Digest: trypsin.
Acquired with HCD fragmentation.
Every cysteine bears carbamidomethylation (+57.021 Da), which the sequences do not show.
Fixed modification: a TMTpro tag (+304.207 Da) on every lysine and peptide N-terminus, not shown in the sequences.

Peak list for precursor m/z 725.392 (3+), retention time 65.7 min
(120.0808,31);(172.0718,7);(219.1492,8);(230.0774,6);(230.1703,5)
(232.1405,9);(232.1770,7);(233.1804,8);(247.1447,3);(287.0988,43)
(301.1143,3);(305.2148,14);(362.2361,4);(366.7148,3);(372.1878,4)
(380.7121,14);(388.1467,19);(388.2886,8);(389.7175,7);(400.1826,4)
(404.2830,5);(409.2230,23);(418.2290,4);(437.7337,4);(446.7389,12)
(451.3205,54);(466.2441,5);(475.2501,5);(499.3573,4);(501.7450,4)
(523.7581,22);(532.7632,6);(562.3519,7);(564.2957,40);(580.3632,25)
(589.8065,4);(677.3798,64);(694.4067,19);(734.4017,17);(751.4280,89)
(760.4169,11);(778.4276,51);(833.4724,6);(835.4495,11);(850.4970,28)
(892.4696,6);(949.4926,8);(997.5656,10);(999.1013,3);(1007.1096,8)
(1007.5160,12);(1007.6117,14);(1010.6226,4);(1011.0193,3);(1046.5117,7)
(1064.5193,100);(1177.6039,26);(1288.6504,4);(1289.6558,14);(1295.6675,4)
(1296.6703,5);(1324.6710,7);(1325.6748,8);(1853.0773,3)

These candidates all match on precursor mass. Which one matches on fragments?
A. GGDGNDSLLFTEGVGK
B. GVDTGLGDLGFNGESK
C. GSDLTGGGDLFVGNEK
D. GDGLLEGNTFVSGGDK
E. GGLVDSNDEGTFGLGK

C fits best. Matching the b and y ions to the spectrum gives 2 for A, 4 for B, 16 for C, 2 for D and 3 for E.

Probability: 0.99
Annotated peaks: immonium F 120.0808 | internal GN 172.0718 | internal FV-CO 219.1492 | internal GGD 230.0774 | internal FV 247.1447 | internal GGGD 287.0988 | internal GNE 301.1143 | whole tag 305.2148 | b1 362.2361 | internal VGNE 400.1826 | y1 451.3205 | y2-H2O 562.3519 | b3 564.2957 | y2 580.3632 | b4 677.3798 | y3 694.4067 | y4-NH3 734.4017 | y4 751.4280 | b5-H2O 760.4169 | b5 778.4276 | y5-NH3 833.4724 | b6 835.4495 | y5 850.4970 | b7 892.4696 | b8 949.4926 | y6 997.5656 | b9-H2O 1046.5117 | b9 1064.5193 | b10 1177.6039 | a11 1296.6703 | b11 1324.6710 | b11 isotope 1325.6748